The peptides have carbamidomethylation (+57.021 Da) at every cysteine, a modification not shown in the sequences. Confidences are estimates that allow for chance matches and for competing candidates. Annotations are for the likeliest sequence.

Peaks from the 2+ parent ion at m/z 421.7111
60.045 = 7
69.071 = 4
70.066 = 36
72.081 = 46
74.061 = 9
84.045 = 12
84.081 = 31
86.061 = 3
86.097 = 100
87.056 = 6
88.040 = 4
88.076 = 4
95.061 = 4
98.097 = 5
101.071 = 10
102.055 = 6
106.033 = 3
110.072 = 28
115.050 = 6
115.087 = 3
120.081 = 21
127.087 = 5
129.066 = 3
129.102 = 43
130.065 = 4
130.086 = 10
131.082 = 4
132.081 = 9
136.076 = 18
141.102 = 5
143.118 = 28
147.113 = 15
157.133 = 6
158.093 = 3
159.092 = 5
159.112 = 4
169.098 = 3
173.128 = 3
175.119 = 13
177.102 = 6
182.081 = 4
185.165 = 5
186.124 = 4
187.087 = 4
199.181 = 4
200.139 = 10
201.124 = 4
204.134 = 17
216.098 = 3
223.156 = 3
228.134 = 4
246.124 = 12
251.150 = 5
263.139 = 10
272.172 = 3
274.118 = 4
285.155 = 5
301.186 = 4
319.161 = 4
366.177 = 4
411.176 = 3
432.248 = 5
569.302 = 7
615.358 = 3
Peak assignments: 60.045 -> a1, 84.081 -> K-NH3 immonium, 86.097 -> L/I immonium, 88.040 -> D immonium, 110.072 -> H immonium, 129.102 -> y1-H2O, 130.086 -> y1-NH3, 147.113 -> y1, 159.092 -> W immonium, 186.124 -> y2-H2O, 204.134 -> y2, 246.124 -> a2, 274.118 -> b2, 285.155 -> y5(2+), 319.161 -> y3, 366.177 -> internal HLD, 411.176 -> b3, 432.248 -> y4, 569.302 -> y5
Peptide matches:
1. SWHLDGK (prob. 0.70)

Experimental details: Recorded for this sample: material: lung. The proteins had been digested by trypsin. Fragmentation technique: HCD.